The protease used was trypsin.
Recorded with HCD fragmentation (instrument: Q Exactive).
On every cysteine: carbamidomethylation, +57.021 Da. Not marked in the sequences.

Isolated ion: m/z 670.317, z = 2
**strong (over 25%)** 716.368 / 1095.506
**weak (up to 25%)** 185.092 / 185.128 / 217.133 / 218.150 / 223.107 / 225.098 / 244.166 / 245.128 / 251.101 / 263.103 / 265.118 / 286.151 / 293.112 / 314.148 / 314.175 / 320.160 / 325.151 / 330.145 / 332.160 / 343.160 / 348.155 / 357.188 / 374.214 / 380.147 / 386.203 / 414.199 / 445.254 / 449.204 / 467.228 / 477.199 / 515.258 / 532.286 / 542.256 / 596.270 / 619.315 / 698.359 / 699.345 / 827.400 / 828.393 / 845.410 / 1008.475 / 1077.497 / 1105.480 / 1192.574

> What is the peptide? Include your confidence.
1) FPSYEPSSAAQR - 99%

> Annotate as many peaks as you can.
185.092 int. PS
217.133 a2
223.107 int. SY-CO
245.128 b2
251.101 int. SY
265.118 int. YE-CO
286.151 y2-NH3
293.112 int. YE
314.148 b3-H2O
330.145 int. PSY-H2O
332.160 b3
343.160 int. PSSA
348.155 int. PSY
357.188 y3-NH3
374.214 y3
380.147 int. SYE
414.199 int. PSSAA
445.254 y4
477.199 int. PSYE
515.258 y5-NH3
532.286 y5
542.256 int. PSSAAQ
619.315 y6
698.359 y7-H2O
699.345 y7-NH3
716.368 y7
827.400 y8-H2O
845.410 y8
1008.475 y9
1077.497 y10-H2O
1095.506 y10